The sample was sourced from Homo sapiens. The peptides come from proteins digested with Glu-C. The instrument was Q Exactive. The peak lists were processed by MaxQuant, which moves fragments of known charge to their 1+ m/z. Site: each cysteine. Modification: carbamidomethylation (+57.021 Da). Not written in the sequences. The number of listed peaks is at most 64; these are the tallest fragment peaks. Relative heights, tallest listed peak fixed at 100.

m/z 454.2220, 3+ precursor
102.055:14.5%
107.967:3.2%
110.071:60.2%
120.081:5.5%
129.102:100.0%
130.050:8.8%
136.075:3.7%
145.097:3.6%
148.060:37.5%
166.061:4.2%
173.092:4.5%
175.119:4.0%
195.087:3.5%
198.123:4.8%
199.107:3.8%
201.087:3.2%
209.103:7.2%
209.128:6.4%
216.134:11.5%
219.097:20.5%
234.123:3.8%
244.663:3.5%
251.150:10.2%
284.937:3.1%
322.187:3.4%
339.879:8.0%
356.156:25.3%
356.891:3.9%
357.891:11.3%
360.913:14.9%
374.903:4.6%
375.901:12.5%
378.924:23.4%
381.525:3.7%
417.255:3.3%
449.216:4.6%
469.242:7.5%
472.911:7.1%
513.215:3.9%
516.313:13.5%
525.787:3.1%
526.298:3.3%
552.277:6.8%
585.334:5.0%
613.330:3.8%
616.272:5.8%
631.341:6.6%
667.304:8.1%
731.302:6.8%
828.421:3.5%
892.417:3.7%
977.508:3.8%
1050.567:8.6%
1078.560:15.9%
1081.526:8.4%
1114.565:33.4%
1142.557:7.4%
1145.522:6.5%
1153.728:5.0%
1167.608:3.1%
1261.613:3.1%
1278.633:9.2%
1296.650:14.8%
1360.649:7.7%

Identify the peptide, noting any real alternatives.
SKKTANDM[Oxidation]IHAE (98%)

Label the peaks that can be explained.
E immonium 102.055, H immonium 110.071, y(1)-H2O+ 130.050, y(1)+ 148.060, b(2)-H2O+ 198.123, b(2)-NH3+ 199.107, y(2)-H2O+ 201.087, b(2)+ 216.134, y(2)+ 219.097, int. IHA 322.187, y(3)+ 356.156, y(4)+ 469.242, int. DM[Oxidation]IH 513.215, b(5)+ 516.313, y(5)-CH4SO+ 552.277, b(6)-NH3+ 613.330, y(5)+ 616.272, y(6)-CH4SO+ 667.304, y(6)+ 731.302, b(8)-CH4SO+ 828.421, b(8)+ 892.417, b(10)-CH4SO+ 1078.560, y(10)-CH4SO+ 1081.526, a(10)+ 1114.565, b(10)+ 1142.557, y(10)+ 1145.522, parent+ 1360.649

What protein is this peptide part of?
Moesin (MSN, P26038), residues 536 to 547.

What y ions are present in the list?
y1, y2, y3, y4, y5, y6 and y10.

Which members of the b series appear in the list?
b2, b5, b8 and b10.

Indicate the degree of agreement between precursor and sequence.
We calculate m/z 454.2224, so the error is -0.8 ppm.